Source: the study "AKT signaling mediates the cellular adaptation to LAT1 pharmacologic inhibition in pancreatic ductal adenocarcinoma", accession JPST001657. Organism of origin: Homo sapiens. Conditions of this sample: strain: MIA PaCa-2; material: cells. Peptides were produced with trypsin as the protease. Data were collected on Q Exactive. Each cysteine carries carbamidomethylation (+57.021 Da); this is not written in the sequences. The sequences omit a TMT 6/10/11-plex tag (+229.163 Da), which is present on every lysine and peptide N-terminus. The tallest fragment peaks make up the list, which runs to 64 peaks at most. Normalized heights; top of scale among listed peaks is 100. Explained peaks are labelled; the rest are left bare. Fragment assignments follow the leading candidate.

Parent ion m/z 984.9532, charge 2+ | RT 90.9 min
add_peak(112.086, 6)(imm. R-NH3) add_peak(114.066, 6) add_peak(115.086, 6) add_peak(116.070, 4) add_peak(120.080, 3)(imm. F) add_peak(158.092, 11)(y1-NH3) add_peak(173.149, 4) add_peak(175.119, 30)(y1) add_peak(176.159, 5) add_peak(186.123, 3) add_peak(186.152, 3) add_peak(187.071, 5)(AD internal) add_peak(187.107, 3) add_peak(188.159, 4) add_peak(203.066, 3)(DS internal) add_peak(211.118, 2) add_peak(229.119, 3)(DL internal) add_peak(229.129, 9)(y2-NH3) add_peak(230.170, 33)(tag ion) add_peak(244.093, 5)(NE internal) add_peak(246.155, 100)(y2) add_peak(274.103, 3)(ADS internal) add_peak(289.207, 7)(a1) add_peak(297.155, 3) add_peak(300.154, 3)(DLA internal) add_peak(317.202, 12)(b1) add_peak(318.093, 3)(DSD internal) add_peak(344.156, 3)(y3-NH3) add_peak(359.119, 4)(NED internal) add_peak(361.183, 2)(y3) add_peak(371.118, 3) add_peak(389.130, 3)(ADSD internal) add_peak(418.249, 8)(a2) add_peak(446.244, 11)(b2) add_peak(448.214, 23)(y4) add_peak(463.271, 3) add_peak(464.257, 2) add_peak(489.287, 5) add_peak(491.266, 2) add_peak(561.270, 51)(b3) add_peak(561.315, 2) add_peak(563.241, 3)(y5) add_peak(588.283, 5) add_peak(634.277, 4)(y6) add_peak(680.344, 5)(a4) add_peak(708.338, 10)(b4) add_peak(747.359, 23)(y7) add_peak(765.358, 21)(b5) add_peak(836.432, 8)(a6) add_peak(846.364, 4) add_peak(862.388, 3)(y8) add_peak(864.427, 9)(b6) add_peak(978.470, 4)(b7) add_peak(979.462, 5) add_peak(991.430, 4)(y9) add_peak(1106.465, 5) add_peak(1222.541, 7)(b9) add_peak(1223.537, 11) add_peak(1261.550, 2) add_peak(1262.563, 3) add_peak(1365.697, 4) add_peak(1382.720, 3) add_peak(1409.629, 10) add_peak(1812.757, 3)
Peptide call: SEDFGVNEDLADSDAR
Probability correct: 0.99
Precursor mass error: +0.4 ppm
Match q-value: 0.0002
Protein: Annexin A1 (ANXA1, P04083)
Taxon: Homo sapiens
Precursor neutral mass: 1967.892 Da